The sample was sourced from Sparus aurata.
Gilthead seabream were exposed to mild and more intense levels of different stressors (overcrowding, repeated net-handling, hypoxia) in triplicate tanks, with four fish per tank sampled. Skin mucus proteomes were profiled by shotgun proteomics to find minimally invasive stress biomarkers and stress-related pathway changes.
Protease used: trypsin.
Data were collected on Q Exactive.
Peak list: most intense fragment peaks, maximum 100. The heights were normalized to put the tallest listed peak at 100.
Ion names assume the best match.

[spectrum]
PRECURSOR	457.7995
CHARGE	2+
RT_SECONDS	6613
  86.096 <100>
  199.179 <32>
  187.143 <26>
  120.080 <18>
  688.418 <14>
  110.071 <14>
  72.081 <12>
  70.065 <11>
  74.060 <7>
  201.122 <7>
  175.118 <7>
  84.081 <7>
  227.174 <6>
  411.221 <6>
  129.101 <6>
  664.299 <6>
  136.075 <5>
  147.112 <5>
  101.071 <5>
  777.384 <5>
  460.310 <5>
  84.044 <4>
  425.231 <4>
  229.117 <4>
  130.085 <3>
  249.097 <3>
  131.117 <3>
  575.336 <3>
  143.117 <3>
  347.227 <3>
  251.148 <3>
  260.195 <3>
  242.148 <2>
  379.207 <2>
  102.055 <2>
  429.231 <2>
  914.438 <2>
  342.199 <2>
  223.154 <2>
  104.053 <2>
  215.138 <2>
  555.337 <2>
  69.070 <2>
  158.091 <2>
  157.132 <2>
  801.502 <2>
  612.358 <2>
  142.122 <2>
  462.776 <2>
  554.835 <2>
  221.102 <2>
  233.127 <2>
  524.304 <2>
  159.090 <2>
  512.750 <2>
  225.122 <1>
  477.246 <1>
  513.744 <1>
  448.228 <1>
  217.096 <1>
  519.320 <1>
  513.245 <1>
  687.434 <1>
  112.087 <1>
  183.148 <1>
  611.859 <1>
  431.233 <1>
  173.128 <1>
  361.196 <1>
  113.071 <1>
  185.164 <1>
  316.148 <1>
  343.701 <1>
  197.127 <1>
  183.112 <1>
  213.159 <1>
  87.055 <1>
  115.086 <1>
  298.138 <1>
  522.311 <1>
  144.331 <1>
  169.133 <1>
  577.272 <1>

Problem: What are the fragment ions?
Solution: immonium L/I 86.10 | a2 199.18 | y6 688.42 | internal LS 201.12 | immonium K-NH3 84.08 | b2 227.17 | y1-H2O 129.10 | y1 147.11 | y4 460.31 | internal LD 229.12 | y1-NH3 130.09 | y5 575.34 | y3 347.23 | y2 260.20 | internal LDLS 429.23 | internal ILD 342.20 | y7 801.50 | internal LS-CO 173.13 | internal DLS 316.15 | internal LS-H2O 183.11 | internal DLS-H2O 298.14

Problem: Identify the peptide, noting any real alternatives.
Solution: LILDLSIK
Estimated confidence: firm
Likely also present: TILQHLSESWR (3+, m/z 457.24): y1 175.12 | b2 215.14 | y2 361.20 | y3 448.23 | y4 577.27 | y5 664.30 | y6 777.38 | y7 914.44